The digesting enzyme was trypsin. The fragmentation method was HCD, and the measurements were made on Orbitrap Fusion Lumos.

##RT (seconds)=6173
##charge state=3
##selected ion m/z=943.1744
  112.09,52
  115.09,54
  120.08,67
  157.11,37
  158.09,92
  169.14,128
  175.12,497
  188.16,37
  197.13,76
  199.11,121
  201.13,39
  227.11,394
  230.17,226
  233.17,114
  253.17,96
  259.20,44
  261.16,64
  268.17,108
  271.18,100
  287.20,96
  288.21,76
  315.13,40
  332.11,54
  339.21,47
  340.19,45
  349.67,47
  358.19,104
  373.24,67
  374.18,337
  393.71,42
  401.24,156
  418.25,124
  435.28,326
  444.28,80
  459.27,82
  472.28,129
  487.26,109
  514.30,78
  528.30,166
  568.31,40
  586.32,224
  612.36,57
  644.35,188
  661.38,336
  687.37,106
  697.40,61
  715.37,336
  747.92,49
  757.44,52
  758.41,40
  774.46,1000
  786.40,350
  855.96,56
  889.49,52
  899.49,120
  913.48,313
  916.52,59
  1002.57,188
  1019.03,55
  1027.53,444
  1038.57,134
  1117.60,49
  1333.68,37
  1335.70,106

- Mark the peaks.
  774.46 [y6] | 175.12 [y1] | 1027.53 [b18++] | 227.11 [int. PE] | 786.40 [b6] | 374.18 [int. PEF] | 661.38 [y5] | 715.37 [b5] | 435.28 [y3] | 913.48 [b16++] | 230.17 [tag ion] | 586.32 [b4] | 1002.57 [y8] | 644.35 [y5-NH3] | 528.30 [b8++] | 401.24 [b2] | 1038.57 [b8-NH3] | 472.28 [b3] | 169.14 [int. PV-CO] | 418.25 [y3-NH3] | 199.11 [int. PE-CO] | 899.49 [b7] | 233.17 [int. FL-CO] | 487.26 [int. IPEF] | 268.17 [int. PVA] | 687.37 [a5] | 271.18 [y2-NH3] | 287.20 [b1] | 158.09 [y1-NH3] | 444.28 [a3] | 288.21 [y2] | 197.13 [int. PV] | 120.08 [immonium F] | 373.24 [a2] | 261.16 [int. FL] | 697.40 [b12++] | 855.96 [b15++] | 1019.03 [b18-NH3++] | 332.11 [int. SED] | 889.49 [y7] | 112.09 [immonium R-NH3] | 757.44 [y6-NH3] | 1117.60 [y9] | 747.92 [b13++] | 339.21 [int. PVAA] | 340.19 [int. IPE] | 259.20 [a1] | 568.31 [b4-H2O] | 758.41 [a6] | 315.13 [int. ANE] | 1333.68 [y11] | 157.11 [y1-H2O]

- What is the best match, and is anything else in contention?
  1. [TMT6plex]-GNANEAIRPVAATSEDLDIPEFLR [0.99]

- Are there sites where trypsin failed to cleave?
  Missed cleavages: none.

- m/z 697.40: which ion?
  The signal at m/z 697.40 corresponds to b12++, namely the first 12 residues (GNANEAIRPVAA), charge 2+.

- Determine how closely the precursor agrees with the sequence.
  The calculated m/z is 943.1644, so the error is +10.6 ppm.

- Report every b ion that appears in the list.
  b1, b2, b3, b4, b5, b6, b7, b8, b12, b13, b15, b16 and b18.